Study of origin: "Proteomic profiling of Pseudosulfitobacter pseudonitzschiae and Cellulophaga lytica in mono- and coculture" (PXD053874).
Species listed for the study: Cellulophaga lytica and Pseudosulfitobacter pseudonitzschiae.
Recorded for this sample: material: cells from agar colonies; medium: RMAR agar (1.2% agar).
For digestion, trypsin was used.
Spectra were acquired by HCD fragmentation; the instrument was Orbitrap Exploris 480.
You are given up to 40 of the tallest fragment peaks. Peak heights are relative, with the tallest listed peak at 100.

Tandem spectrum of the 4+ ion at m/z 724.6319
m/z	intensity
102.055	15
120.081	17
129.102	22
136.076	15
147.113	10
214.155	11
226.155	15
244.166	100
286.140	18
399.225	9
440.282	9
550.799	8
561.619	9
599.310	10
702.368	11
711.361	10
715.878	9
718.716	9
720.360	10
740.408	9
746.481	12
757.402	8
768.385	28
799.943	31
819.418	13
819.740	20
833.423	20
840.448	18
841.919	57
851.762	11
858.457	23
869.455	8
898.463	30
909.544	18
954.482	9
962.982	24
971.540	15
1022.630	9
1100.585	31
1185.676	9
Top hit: GDIIKETTLEIFNTKDHAEWNPVPK 0.99
Modified residues: none
Chemical formula: C131H203N33O41
Precursor mass error: +5.9 ppm
Intensity explained: 76%
Bond coverage: 15 of 24
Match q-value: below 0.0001
Species: Cellulophaga lytica
Order taken from the database: G1-I3, K5-T7, T14-A18, W20-N21
Fragment assignments: 147.113 y1 | 244.166 y2 | 440.282 y4 | 740.408 y6 | 869.455 y7 | 711.361 y12^2 | 768.385 y13^2 | 841.919 y14^2 | 561.619 y14^3 | 898.463 y15^2 | 599.310 y15^3 | 962.982 y16^2 | 286.140 b3 | 399.225 b4 | 757.402 b7 | 858.457 b8 | 971.540 b9 | 1100.585 b10 | 550.799 b10^2 | 819.418 b21^3 | 851.762 b22^3 | 129.102 y1-H2O | 226.155 y2-H2O | 702.368 y12-H2O^2 | 954.482 y16-NH3^2 | 840.448 b8-H2O | 102.055 immonium E | 120.081 immonium F